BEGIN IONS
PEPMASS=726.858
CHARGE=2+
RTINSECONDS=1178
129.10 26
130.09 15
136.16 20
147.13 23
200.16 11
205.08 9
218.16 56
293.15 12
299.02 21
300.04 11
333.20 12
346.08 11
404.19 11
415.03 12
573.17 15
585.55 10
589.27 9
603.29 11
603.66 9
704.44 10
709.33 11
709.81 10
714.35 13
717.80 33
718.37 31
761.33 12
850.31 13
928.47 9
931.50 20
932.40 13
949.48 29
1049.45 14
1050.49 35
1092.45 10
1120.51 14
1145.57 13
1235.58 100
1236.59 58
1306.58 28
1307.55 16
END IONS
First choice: GSYTIGRDAQADAK (99%)
Modifications: none
Share of listed intensity explained: 66%
Cleavages seen: 8 of 13
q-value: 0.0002
Organism: Homo sapiens
Neutral mass: 1451.701 Da
Ions assigned:
129.10: y1-H2O
136.16: imm. Y
147.13: y1
200.16: y2-H2O
218.16: y2
333.20: y3
404.19: y4
603.29: y6
717.80: prec-H2O++
718.37: y7
850.31: b8
931.50: y9
932.40: y9 iso1
1049.45: b10
1120.51: b11
1145.57: y11
1235.58: b12
1236.59: b12 iso1
1306.58: b13
1307.55: b13 iso1

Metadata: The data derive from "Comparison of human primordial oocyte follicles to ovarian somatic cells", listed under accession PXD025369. Taxonomy: Homo sapiens. Sample conditions: clinical group: ovarian surgery patients. Protease: trypsin. Instrument = Orbitrap Eclipse; fragmentation = HCD. The fragment scans are low resolution (about ±0.5 m/z).